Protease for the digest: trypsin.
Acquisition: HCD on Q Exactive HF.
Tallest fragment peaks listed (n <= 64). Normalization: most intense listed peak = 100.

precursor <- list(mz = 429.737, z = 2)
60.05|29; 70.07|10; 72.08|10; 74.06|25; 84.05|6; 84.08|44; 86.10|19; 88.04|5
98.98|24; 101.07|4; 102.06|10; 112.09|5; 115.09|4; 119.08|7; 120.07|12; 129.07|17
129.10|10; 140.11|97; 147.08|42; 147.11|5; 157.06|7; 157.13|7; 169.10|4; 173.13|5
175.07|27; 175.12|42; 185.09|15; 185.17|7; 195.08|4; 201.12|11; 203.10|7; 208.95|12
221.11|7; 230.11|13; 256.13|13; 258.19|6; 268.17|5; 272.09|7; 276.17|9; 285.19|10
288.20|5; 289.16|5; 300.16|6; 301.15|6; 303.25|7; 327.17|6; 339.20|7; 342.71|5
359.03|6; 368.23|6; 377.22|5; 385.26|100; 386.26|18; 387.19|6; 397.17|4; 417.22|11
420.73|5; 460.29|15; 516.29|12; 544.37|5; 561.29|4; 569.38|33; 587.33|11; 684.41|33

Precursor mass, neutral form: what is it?
Result 857.459 Da; calc: (m/z − 1.00728) × 2.

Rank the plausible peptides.
SSDK[+56.0262]PIR
Probability correct: 90%

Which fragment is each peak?
a1+ at 60.05 | imm. P at 70.07 | imm. L/I at 86.10 | imm. D at 88.04 | imm. R-NH3 at 112.09 | a2+ at 147.08 | b2-H2O+ at 157.06 | b2+ at 175.07 | y1+ at 175.12 | b3-H2O+ at 272.09 | y4++ at 285.19 | y2+ at 288.20 | int. DK[+56.0262] at 300.16 | y5++ at 342.71 | y3-NH3+ at 368.23 | y6-H2O++ at 377.22 | y3+ at 385.26 | int. SDK[+56.0262] at 387.19 | precursor-H2O++ at 420.73 | y4+ at 569.38 | y5+ at 684.41

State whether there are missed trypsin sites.
No missed sites.

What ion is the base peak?
m/z 385.26, ion y3+, the last 3 residues (PIR), charge 1+.